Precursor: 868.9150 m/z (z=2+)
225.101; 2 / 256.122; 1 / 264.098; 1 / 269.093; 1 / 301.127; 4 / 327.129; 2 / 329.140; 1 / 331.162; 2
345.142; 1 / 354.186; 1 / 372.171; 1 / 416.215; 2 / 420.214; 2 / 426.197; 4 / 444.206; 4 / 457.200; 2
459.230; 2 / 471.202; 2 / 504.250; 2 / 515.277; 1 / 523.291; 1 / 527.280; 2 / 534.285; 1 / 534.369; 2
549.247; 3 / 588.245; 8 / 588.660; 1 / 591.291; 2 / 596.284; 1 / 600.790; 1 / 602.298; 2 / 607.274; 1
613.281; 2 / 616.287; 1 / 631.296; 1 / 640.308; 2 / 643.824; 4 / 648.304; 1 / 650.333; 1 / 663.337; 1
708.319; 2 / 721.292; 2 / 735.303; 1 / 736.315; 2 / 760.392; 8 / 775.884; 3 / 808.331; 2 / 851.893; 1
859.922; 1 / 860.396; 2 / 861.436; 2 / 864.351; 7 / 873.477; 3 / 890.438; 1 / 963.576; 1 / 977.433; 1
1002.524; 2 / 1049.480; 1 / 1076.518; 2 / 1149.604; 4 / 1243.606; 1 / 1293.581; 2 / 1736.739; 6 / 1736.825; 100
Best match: GETYHFELVANETAR
Assignment confidence: confident, 99%
Species: Caulobacter vibrioides | Measured neutral mass: 1735.815 Da
Fragment ions: b5 588.245, b11++ 631.296, y11++ 643.824, b6 735.303, y7 760.392, y13++ 775.884, prec-H2O++ 859.922, prec-NH3++ 860.396, b7 864.351, y8 873.477, b8 977.433, y9 1002.524, b9 1076.518, y10 1149.604, prec 1736.825
Likely co-fragmented peptide: EASGVWGQLSDGESEGK (2+), giving b4 345.142, b5 444.206, y5 549.247, y8 808.331, y10 1049.480

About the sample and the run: Sample: Caulobacter vibrioides NA1000. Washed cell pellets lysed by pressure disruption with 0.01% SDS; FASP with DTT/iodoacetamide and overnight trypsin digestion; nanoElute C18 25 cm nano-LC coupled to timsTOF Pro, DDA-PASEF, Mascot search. Proteins were proteolysed with trypsin. The instrument in this experiment was timsTOF Pro.